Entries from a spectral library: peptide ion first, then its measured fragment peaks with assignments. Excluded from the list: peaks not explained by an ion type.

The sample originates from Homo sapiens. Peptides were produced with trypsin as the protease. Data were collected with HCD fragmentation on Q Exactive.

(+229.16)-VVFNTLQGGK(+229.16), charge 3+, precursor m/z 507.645
120.0810 22 imm(F)
188.6416 1 y1^2+
198.0875 13 internal NT-H2O
216.0981 1 internal NT
217.1520 9 y2^2+
230.1701 65 intact tag
242.1496 3 internal LQ
245.6629 2 y3^2+
262.1185 5 internal FN
301.2437 19 a1
329.2385 58 b1
376.2755 37 y1
400.3124 8 a2
428.3071 89 b2
433.2970 37 y2
490.3187 100 y3
547.3799 9 a3
575.3756 73 b3
600.3672 13 y4-H2O
601.3503 39 y4-NH3
618.3769 65 y4
661.4241 12 a4
689.4186 82 b4
731.4626 2 y5
762.4711 20 a5
772.4554 35 b5-H2O
790.4664 44 b5
885.5407 3 b6-H2O
903.5519 3 b6
Confidence: 99%

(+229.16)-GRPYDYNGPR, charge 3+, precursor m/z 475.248
136.0757 43 imm(Y)
155.0814 7 internal GP
158.0923 15 y1-NH3
175.1188 47 y1
222.1498 18 b2^2+
230.1702 53 intact tag
233.1286 12 internal PY-CO
255.1446 25 y2-NH3
261.1232 3 internal PY
262.1628 11 b3-NH3^2+
272.1714 10 y2
287.1912 11 b1
312.1662 23 y3-NH3
329.1935 26 y3
352.2077 3 b4^2+
376.1505 10 internal PYD
400.7161 4 b5-H2O^2+
409.7213 88 b5^2+
426.2106 19 y4-NH3
426.2662 100 b2-NH3
443.2366 26 y4
443.2949 3 b2
491.2544 9 b6^2+
539.7644 3 b7-NH3^2+
548.2742 23 b7^2+
567.7777 4 b8-H2O^2+
568.2740 17 b8-NH3^2+
576.7860 22 b8^2+
589.2724 10 y5-NH3
606.2997 69 y5
625.3055 3 b9^2+
686.3820 7 b4-NH3
703.4106 3 b4
704.3029 4 y6-NH3
721.3264 32 y6
801.4103 31 b5-NH3
818.4304 4 b5
884.3906 13 y7
981.4395 29 y8
Confidence: 99%